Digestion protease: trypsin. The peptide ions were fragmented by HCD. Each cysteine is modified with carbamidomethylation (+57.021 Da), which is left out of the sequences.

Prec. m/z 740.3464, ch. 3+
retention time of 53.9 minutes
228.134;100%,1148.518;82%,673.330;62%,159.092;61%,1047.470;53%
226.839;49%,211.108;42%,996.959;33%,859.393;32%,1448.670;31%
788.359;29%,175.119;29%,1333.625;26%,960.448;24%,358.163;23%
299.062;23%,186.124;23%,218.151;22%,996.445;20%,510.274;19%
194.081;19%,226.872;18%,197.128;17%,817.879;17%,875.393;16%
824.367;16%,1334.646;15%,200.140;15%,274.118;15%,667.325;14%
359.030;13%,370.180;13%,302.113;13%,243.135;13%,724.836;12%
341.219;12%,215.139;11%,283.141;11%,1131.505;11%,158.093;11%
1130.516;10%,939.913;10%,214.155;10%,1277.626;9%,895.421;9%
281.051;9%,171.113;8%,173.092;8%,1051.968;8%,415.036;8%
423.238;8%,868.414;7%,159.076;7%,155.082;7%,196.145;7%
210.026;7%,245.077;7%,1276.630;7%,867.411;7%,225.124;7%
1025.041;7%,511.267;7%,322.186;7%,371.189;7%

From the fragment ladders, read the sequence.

The 3+ precursor at m/z 740.3464 corresponds to a neutral mass of 2218.017 Da.

y series, C-terminal residue first, counted from water plus a proton (19.018):
y1 175.119: +156.101 = R
y2 322.186: +147.067 = F
y3 423.238: +101.052 = T
y4 510.274: +87.036 = S
y5 673.330: +163.056 = Y
y6 788.359: +115.029 = D
y7 859.393: +71.034 = A
y8 960.448: +101.055 = T
y9 1047.470: +87.022 = S
y10 1148.518: +101.048 = T
y11 1276.630: +128.112 = K
y13 1448.670: +172.040 = a gap that may be D + G (this step gives no order)
Mass difference, last y ion to MH+: 770.35 = a gap (residues unknown)

b ions: N-terminus first, starting mass one proton (1.007):
b2 228.134: +227.127 = a gap that may be A + R, or L/I + N, or Q + V (this step gives no order)
b3 341.219: +113.085 = L/I

The complement of y 1448.670 lies 430.14 from b 341.219: a gap (residues unknown)

These singly charged ions give only part of the sequence: <gap 227.127>L<gap 430.14><gap 172.040>KTSTADYSTFR. Read L as L or I.

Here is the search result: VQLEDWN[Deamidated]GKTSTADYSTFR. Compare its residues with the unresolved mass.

227.127 Da is VQ, whose residues add up to 227.127.
430.14 Da is EDW, whose residues add up to 430.149.
172.040 Da is N[Deamidated]G, whose residues add up to 172.048.
Peptide mass: 2218.018 Da (calculated).

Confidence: 99%
Assignments: 228.13 is b2 | 1148.52 is y10 | 673.33 is y5 | 159.09 is imm W | 1047.47 is y9 | 211.11 is b2-NH3 | 859.39 is y7 | 1448.67 is y13 | 788.36 is y6 | 175.12 is y1 | 1333.63 is y12 | 960.45 is y8 | 358.16 is int(LED) | 186.12 is int(GK) | 996.45 is y17 2+ | 510.27 is y4 | 817.88 is y14 2+ | 875.39 is y15 2+ | 200.14 is a2 | 274.12 is int(DW-CO) | 667.33 is y12 2+ | 302.11 is int(DW) | 243.14 is int(LE) | 724.84 is y13 2+ | 341.22 is b3 | 215.14 is int(LE-CO) | 1131.51 is y10-NH3 | 158.09 is y1-NH3 | 1130.52 is y10-H2O | 939.91 is y16 2+ | 1277.63 is y11 iso1 | 173.09 is int(TA) | 1051.97 is y18-NH3 2+ | 423.24 is y3 | 155.08 is int(TA-H2O) | 245.08 is int(ED) | 1276.63 is y11 | 225.12 is int(LE-H2O) | 322.19 is y2